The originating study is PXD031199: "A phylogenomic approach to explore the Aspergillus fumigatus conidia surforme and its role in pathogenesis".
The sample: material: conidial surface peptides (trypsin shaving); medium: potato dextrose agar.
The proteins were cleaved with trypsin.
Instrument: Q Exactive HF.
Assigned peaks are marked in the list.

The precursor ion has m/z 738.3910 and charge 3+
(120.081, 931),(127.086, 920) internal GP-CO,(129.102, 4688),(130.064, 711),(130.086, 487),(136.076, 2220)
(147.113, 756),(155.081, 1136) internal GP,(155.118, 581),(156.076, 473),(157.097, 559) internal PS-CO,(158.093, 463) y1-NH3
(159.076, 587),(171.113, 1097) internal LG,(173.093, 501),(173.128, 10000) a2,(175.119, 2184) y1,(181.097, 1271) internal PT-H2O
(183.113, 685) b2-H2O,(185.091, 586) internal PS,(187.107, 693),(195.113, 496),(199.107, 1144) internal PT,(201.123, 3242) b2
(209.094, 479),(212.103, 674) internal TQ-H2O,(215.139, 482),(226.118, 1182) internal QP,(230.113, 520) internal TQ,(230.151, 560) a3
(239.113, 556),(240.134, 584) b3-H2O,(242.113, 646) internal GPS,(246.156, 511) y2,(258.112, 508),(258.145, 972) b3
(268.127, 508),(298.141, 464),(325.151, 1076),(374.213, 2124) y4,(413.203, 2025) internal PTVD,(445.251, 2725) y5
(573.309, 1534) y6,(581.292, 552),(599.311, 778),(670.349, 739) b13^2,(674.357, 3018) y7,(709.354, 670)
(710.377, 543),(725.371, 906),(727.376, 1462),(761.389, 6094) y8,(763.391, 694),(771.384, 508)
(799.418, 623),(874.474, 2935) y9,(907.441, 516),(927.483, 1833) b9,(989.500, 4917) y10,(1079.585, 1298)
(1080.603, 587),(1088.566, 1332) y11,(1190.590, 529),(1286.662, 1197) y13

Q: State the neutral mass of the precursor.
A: 2212.151 Da, i.e. (m/z − 1.00728) × 3.

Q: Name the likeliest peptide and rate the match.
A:
1. SLGPSTKQQPTVDLSTQAGAAR, 0.99